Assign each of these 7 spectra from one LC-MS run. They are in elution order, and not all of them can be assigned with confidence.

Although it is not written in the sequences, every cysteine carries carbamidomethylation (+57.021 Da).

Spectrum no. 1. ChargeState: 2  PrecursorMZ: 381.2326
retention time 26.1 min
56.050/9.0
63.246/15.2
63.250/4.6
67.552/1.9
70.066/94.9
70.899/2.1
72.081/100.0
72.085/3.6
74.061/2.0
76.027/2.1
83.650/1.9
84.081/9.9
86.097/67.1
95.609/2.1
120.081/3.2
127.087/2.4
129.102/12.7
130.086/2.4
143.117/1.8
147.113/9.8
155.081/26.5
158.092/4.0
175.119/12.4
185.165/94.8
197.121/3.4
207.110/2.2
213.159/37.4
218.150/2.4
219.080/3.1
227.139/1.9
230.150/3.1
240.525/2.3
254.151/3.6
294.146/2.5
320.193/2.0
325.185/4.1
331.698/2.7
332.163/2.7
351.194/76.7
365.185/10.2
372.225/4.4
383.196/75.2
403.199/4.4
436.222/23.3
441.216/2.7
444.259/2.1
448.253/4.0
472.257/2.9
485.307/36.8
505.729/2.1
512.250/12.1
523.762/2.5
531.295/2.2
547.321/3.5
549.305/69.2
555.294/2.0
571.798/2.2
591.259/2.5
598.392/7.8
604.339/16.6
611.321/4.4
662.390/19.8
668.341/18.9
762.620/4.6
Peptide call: VLLAM(ox)AK [highly likely]
Matched intensity: 54%
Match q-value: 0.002
Order not shown by the fragments: none
Fragment matches:
Imm-V	72.081
Imm-K-NH3	84.081
Imm-L/I	86.097
y1-H2O	129.102
y1-NH3	130.086
y1	147.113
a2	185.165
b2	213.159
y2	218.150
internal AM(ox)	219.080
y6++	331.698
internal LAM(ox)	332.163
y3	365.185
precursor-H2O++	372.225
internal LAM(ox)A	403.199
y4	436.222
y5-CH4SO	485.307
y5	549.305
y6-CH4SO	598.392
y6	662.390

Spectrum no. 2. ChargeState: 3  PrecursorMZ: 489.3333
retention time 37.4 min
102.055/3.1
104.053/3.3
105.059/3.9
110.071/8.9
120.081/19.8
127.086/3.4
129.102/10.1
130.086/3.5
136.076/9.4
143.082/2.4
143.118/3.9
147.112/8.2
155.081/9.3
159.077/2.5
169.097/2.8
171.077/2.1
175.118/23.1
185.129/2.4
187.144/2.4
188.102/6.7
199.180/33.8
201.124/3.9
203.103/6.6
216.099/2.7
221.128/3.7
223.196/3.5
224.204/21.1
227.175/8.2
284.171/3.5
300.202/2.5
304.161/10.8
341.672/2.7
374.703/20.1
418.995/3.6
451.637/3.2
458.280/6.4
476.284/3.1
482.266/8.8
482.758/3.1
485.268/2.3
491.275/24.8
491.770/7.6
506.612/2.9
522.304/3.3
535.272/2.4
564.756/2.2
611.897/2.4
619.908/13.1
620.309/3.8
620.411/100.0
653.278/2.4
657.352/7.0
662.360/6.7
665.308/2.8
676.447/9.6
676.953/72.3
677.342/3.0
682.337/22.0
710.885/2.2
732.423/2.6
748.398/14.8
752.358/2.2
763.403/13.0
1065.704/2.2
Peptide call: none found

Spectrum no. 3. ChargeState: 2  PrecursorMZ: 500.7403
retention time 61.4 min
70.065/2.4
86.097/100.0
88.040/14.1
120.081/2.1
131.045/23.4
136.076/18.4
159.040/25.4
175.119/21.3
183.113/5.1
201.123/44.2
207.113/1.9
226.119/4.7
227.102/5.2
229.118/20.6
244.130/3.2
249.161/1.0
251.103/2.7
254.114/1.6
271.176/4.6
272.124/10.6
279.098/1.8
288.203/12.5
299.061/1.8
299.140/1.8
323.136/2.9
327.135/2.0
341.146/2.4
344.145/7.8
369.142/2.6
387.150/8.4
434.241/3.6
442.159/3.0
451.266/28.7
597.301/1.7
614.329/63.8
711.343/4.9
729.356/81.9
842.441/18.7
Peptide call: unknown

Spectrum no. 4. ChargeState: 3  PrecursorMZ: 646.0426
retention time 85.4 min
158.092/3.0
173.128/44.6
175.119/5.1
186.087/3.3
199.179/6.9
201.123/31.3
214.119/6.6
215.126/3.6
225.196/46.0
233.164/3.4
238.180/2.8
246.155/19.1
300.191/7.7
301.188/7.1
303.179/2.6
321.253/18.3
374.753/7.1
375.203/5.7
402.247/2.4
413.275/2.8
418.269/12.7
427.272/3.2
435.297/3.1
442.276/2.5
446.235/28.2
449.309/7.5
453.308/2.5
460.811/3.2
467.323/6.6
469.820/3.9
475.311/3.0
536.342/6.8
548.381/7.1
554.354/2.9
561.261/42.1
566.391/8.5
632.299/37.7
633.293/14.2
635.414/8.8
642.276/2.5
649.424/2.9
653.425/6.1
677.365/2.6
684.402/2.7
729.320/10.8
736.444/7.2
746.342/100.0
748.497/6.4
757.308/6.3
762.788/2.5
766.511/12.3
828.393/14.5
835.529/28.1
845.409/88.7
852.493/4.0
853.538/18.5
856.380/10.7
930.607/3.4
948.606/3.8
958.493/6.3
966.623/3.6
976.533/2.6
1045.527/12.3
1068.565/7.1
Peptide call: unidentified

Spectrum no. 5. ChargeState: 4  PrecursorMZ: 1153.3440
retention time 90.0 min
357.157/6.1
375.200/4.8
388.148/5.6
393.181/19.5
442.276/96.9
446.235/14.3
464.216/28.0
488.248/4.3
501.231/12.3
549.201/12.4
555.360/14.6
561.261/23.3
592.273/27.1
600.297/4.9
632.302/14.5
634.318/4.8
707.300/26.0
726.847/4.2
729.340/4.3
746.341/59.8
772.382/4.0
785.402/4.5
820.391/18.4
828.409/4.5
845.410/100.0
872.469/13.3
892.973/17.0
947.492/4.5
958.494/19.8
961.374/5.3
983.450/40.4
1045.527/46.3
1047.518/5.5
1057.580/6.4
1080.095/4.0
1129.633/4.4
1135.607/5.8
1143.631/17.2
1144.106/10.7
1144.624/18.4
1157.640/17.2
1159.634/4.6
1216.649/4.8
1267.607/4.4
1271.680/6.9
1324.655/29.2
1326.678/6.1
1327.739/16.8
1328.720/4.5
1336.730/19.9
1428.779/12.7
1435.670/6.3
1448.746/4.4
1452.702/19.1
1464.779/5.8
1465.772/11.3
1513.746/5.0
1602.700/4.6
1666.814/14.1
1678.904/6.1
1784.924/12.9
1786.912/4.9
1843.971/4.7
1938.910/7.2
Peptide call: unassigned

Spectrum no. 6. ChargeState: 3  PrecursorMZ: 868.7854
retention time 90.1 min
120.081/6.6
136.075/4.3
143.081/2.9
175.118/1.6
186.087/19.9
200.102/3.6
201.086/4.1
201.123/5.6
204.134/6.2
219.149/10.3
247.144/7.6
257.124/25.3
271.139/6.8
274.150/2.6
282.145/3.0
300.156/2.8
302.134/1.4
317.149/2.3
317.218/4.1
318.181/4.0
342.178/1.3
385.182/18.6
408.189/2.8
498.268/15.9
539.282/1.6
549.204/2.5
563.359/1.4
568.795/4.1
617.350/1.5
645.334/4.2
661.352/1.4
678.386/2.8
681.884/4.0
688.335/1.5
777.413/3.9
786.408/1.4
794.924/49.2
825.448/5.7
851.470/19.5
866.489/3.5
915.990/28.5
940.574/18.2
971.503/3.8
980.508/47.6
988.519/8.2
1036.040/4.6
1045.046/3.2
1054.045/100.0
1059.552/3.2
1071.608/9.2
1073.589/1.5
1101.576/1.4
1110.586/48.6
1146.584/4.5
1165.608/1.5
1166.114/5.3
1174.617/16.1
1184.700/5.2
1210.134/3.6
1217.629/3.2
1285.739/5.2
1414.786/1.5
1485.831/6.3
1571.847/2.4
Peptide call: unknown

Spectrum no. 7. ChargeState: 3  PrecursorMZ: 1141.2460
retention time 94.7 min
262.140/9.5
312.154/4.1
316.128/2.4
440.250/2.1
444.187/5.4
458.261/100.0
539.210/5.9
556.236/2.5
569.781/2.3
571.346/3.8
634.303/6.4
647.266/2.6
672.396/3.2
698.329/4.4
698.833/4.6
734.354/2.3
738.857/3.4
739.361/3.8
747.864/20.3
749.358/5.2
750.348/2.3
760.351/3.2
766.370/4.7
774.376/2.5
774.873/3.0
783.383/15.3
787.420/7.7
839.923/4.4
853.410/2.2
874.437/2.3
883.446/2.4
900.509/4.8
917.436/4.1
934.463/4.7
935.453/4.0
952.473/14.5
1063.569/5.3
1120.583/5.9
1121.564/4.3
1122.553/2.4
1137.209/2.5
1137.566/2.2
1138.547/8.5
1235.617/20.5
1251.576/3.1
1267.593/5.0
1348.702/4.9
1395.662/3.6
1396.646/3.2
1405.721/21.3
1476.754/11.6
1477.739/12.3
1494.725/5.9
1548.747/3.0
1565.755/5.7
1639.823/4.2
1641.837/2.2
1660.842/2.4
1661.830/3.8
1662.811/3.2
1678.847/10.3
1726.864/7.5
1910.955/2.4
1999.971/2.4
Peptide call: no confident match

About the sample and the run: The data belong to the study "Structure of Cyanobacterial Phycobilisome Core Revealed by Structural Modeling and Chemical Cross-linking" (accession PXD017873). The sample was prepared from Synechocystis sp. PCC 6803 substr. GT-S. Recorded for this sample: treatment: BS3 chemical cross-linking. Cleavage enzyme: trypsin. The mass spectrometer used for acquisition was Q Exactive HF.